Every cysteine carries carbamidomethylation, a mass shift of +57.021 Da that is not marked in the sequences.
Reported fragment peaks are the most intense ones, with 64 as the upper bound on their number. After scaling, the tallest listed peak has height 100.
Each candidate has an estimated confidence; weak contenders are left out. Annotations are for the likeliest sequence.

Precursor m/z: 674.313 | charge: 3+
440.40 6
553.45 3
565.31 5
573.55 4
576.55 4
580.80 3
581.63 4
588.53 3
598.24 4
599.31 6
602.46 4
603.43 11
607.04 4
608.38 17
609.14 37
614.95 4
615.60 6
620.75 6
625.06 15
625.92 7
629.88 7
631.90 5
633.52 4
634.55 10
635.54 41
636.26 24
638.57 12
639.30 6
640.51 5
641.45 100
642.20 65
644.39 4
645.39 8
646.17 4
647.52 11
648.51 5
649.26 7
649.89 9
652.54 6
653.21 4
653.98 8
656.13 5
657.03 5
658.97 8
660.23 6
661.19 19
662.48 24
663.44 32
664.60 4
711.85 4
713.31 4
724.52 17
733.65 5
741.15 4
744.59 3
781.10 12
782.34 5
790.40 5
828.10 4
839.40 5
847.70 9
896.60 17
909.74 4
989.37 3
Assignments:
603.43: y13-18^2+ or b5-98
641.45: precursor-98^3+
645.39: y7
661.19: y14^2+
781.10: b6-17
839.40: y9
847.70: y17-98^2+
896.60: y17^2+
Call: KTHS(+79.97)S(+79.97)PALSLGHGPVTGSK, 0.50; KTHSS(+79.97)PALS(+79.97)LGHGPVTGSK, 0.20; KTHS(+79.97)SPALS(+79.97)LGHGPVTGSK, 0.15; KT(+79.97)HSS(+79.97)PALSLGHGPVTGSK, 0.10
Source protein: PH and SEC7 domain-containing protein 2 (Psd2, Q6P1I6)

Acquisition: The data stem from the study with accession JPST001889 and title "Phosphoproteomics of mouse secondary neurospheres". Sample from Mus musculus. Experimental condition: material: secondary neurospheres (neural stem cells). The enzyme used for digestion was trypsin. Note that the instrument was LTQ Orbitrap. Fragment tolerance: 0.5 m/z.